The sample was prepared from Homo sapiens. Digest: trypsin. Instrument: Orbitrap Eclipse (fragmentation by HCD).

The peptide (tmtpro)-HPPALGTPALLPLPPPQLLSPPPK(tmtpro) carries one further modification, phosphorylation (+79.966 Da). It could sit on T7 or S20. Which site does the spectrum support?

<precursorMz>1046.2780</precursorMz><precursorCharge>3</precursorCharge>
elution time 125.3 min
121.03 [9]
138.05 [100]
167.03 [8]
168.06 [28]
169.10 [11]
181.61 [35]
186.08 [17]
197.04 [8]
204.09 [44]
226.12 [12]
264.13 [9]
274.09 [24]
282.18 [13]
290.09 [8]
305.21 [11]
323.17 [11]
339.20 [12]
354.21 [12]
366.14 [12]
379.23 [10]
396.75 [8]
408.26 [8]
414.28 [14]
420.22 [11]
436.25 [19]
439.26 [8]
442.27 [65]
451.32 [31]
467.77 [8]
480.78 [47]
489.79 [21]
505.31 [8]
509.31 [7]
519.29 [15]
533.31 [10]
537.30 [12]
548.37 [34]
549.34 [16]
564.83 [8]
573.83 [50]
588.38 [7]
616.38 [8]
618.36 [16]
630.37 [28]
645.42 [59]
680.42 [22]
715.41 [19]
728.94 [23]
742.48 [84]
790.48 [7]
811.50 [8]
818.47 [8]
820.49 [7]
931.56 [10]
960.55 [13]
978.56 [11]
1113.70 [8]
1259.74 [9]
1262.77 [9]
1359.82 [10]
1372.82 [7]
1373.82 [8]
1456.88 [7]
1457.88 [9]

Judged by b7++ at 489.79, b9++ at 573.83 and b10++ at 630.37, the fit is to S20 and not to T7. The peptide is (tmtpro)-HPPALGTPALLPLPPPQLLS(ph)PPPK(tmtpro); the site is S20.

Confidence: 99%
Peak identities:
169.10	int(PA)
226.12	int(PQ)
282.18	int(PAL)
305.21	intact tag
323.17	int(PPQ)
339.20	int(PQL)
354.21	b4++
379.23	int(PPAL)
414.28	a1
420.22	int(PPPQ)
436.25	int(PPQL)
439.26	b6++
442.27	b1
451.32	y1
480.78	b7-H2O++
489.79	b7++
533.31	int(PPPQL)
537.30	int(PPALGT)
548.37	y2
549.34	int(PPQLL)
564.83	b9-H2O++
573.83	b9++
630.37	b10++
645.42	y3
680.42	y10-H3PO4++
728.94	y11-H3PO4++
742.48	y4
811.50	y5-H3PO4
820.49	b5
960.55	b7-H2O
978.56	b7
1259.74	b10
1262.77	y9-H3PO4
1359.82	y10-H3PO4
1372.82	b11
1373.82	b11 13C
1456.88	y11-H3PO4
1457.88	y11-H3PO4 13C